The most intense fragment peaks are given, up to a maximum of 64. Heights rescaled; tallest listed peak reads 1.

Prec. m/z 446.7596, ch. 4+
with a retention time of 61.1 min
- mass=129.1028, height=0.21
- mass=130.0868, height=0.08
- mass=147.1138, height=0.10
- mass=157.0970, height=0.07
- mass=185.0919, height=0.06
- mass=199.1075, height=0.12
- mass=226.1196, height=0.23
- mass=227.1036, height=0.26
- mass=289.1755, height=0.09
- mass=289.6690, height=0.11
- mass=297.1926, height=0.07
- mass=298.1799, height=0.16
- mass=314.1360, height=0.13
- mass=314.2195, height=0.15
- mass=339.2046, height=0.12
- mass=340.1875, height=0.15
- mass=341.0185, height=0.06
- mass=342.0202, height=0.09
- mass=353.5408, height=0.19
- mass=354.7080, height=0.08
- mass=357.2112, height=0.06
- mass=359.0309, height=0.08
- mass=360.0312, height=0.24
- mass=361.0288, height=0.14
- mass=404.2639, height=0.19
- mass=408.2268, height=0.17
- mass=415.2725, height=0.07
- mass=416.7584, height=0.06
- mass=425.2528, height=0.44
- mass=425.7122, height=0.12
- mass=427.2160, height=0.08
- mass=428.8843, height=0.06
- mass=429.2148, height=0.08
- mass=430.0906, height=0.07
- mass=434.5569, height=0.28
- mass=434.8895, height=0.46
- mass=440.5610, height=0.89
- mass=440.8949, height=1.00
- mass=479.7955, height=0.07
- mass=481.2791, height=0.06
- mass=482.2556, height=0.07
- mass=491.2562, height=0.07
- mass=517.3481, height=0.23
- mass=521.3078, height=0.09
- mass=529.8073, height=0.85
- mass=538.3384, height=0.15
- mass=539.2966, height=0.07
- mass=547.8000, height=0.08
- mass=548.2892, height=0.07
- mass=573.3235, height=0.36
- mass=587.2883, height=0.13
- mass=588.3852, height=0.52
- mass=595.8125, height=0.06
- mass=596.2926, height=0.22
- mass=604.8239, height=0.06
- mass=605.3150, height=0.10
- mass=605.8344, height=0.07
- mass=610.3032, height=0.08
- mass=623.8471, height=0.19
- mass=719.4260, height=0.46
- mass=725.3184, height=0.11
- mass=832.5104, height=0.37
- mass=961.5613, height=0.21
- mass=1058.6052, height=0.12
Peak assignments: 147.11 y(1) +K, 404.26 y(3) +TR, 517.35 y(4) +L, 588.39 y(5) +A, 719.43 y(6) +M, 832.51 y(7) +L, 416.76 y(7)^2, 961.56 y(8) +E, 481.28 y(8)^2, 1058.61 y(9) +P, 529.81 y(9)^2, 353.54 y(9)^3, 573.32 y(10)^2 +S, 623.85 y(11)^2 +T, 297.19 b(3) +KAP, 425.25 b(4) +Q, 538.34 b(5) +L, 129.10 y(1)-H2O, 130.09 y(1)-NH3, 408.23 b(4)-NH3, 521.31 b(5)-NH3, 354.71 b(7)-H2O^2, 157.10 internal SP-CO, 185.09 internal SP, 199.11 internal PE-CO, 226.12 internal PQ, 227.10 internal PE, 314.14 internal SPE, 339.20 internal PQL, 340.19 internal PEL
Peptide: KAPQLTSPELMALTRK (confidence 0.99)
PTMs: none
Molecular formula: C78H138N22O23S
Mass error: +3.8 ppm
Matched intensity: 53%
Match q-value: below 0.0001
Observed mass: 1783.009 Da

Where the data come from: Digestion: trypsin. Data were collected with HCD fragmentation on Orbitrap Fusion Lumos.